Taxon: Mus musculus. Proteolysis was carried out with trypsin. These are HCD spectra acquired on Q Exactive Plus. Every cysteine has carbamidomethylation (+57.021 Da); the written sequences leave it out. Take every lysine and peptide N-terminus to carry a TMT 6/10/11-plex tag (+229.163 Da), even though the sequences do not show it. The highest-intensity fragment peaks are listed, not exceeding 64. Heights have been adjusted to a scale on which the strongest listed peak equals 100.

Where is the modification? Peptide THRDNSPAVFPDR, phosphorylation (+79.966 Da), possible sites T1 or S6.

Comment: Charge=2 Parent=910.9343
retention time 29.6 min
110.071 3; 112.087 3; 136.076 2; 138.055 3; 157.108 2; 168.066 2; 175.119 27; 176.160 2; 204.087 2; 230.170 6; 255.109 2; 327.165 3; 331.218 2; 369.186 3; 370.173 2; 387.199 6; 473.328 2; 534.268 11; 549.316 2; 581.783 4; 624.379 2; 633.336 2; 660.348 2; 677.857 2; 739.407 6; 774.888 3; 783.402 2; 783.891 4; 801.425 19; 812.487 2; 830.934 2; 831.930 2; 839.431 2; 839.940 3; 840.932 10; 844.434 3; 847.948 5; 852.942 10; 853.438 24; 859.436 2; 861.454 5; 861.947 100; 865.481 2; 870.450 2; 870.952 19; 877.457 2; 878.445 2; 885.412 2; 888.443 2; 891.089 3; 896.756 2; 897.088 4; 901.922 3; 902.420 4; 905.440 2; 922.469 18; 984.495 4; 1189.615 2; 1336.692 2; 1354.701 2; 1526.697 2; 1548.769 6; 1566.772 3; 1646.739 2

The modification lies on S6, hence THRDNS[Phospho]PAVFPDR. The ions b1 at 331.218, b3 at 624.379 and b4 at 739.407 fit S6 and not T1.

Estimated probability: 99%
Fragment annotation: 175.119 is y1, 387.199 is y3, 534.268 is y4, 633.336 is y5, 801.425 is y7, 331.218 is b1, 624.379 is b3, 739.407 is b4, 1646.739 is b12, 157.108 is y1-H2O, 369.186 is y3-H2O, 370.173 is y3-NH3, 870.450 is y8-H3PO4, 984.495 is y9-H3PO4, 922.469 is b6-H3PO4, 1336.692 is b10-H3PO4, 1548.769 is b12-H3PO4, 774.888 is b12-H3PO4 2+, 861.947 is prec-H3PO4 2+, 901.922 is prec-H2O 2+, 902.420 is prec-NH3 2+, 110.071 is imm H, 112.087 is imm R-NH3, 230.170 is whole tag